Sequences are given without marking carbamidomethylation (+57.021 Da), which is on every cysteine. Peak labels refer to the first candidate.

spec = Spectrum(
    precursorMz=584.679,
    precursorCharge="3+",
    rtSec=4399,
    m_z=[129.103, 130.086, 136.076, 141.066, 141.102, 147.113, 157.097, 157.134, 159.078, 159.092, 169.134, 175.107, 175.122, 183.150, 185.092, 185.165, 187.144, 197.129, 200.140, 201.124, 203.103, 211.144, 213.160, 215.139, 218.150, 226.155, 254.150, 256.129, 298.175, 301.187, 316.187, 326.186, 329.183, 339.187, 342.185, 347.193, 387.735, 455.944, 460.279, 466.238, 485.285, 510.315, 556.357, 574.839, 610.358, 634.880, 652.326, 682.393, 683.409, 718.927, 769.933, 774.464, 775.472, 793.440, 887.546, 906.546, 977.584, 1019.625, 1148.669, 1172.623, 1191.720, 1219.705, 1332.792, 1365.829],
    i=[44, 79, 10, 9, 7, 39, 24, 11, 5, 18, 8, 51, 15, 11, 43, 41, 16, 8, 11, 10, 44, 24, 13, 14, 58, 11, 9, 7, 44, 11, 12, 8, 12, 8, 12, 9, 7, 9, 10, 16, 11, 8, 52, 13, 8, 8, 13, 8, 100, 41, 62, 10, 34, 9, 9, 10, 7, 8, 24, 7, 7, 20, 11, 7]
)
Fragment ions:
y1-H2O 129.103
y1-NH3 130.086
y1 147.113
a2 175.107
b2-H2O 185.092
TL-CO internal 187.144
TL-H2O internal 197.129
y2-H2O 200.140
y2-NH3 201.124
b2 203.103
TL internal 215.139
y2 218.150
APS internal 256.129
b3-H2O 298.175
b3 316.187
y3-H2O 329.183
y3 347.193
y4 460.279
y11++ 634.880
y12++ 683.409
y13++ 718.927
y14++ 775.472
Assignment: TTLAPSILRPEILEAK
Estimated probability: 99%
Not ruled out: none
Mods: none | Theoretical neutral mass: 1751.0193 Da | Intensity explained: 54% | Cleavages seen: 8 of 15 | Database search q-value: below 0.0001 | Protein: Teichoic acid biosynthesis protein (MXAN_1404, Q1DCG2) | Protein positions: 178-193 | Taxon: Myxococcus xanthus | Residues the ladder does not order: S6-I12

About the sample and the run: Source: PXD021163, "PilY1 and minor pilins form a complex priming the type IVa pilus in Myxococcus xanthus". Source species: Myxococcus xanthus DK 1622. Experimental condition: strain: DK1622 derivative. Digestion was done with trypsin. Instrument of acquisition: Q Exactive.